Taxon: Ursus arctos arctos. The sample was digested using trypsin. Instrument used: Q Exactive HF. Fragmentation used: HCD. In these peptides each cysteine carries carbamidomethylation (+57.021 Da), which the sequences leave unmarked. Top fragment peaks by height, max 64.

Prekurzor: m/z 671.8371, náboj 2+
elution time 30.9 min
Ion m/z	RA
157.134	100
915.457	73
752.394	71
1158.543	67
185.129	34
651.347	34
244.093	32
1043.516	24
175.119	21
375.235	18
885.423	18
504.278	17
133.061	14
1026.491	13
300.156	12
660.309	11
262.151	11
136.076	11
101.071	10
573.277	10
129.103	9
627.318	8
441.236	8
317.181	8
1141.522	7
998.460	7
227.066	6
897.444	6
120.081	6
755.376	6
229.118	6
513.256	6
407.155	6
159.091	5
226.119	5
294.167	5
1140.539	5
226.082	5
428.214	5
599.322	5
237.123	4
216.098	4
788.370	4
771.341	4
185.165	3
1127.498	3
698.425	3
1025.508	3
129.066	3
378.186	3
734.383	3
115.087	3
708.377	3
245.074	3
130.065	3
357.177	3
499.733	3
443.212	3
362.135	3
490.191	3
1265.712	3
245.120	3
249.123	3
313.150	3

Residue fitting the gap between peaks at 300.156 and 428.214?
The match is glutamine (Q): gap 128.058, residue mass 128.059.

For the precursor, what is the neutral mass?
1341.660 Da, which is the difference m/z − 1.00728 multiplied by 2.

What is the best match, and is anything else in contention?
AIDQYTFELSR
Posterior probability: 99%

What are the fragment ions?
101.071 [imm Q]; 120.081 [imm F]; 136.076 [imm Y]; 157.134 [a2]; 175.119 [y1]; 185.129 [b2]; 216.098 [internal DQ-CO]; 229.118 [internal ID]; 244.093 [internal DQ]; 249.123 [internal TF]; 262.151 [y2]; 300.156 [b3]; 357.177 [internal IDQ]; 375.235 [y3]; 407.155 [internal DQY]; 428.214 [b4]; 504.278 [y4]; 513.256 [y8-H2O^2]; 627.318 [y10-H2O^2]; 651.347 [y5]; 734.383 [y6-H2O]; 752.394 [y6]; 897.444 [y7-H2O]; 915.457 [y7]; 1025.508 [y8-H2O]; 1026.491 [y8-NH3]; 1043.516 [y8]; 1140.539 [y9-H2O]; 1141.522 [y9-NH3]; 1158.543 [y9]